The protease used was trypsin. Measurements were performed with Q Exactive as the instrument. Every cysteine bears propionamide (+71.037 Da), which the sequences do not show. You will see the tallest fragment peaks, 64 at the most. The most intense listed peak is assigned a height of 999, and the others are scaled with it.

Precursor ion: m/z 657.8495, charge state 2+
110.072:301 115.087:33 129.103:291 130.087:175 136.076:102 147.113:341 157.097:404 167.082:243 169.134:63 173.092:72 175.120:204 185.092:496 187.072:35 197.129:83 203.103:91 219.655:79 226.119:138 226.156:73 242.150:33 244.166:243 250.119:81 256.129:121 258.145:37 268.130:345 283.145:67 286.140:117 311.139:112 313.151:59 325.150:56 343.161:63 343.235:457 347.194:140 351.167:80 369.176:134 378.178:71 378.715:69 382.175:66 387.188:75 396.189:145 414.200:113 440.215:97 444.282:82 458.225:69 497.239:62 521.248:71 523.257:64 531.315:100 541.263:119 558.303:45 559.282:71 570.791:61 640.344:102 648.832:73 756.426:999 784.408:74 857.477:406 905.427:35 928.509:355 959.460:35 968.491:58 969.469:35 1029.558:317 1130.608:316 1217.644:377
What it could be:
  PSTTATPQSTPVK (confident, 99%)
Chemical formula: C56H95N15O21; Monoisotopic mass: 1313.6827 Da; Precursor mass error: +1.3 ppm; Share of listed intensity explained: 71%; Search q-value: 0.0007; Measured neutral mass: 1313.684 Da; Residues the ladder does not order: P7-Q8, P11-V12
Ions assigned:
| m/z | ion |
|---|---|
| 147.11 | y1 |
| 343.24 | y3 |
| 444.28 | y4 |
| 531.32 | y5 |
| 756.43 | y7 |
| 378.72 | y7²⁺ |
| 857.48 | y8 |
| 928.51 | y9 |
| 1029.56 | y10 |
| 1130.61 | y11 |
| 1217.64 | y12 |
| 185.09 | b2 |
| 286.14 | b3 |
| 387.19 | b4 |
| 458.23 | b5 |
| 129.10 | y1-H2O |
| 130.09 | y1-NH3 |
| 167.08 | b2-H2O |
| 268.13 | b3-H2O |
| 369.18 | b4-H2O |
| 440.22 | b5-H2O |
| 541.26 | b6-H2O |
| 157.10 | a2 |
| 258.15 | a3 |
| 169.13 | internal-PV-CO |
| 173.09 | internal-TA |
| 197.13 | internal-PV |
| 203.10 | internal-TT |
| 226.12 | internal-PQ |
| 313.15 | internal-PQS |
| 414.20 | internal-TPQS |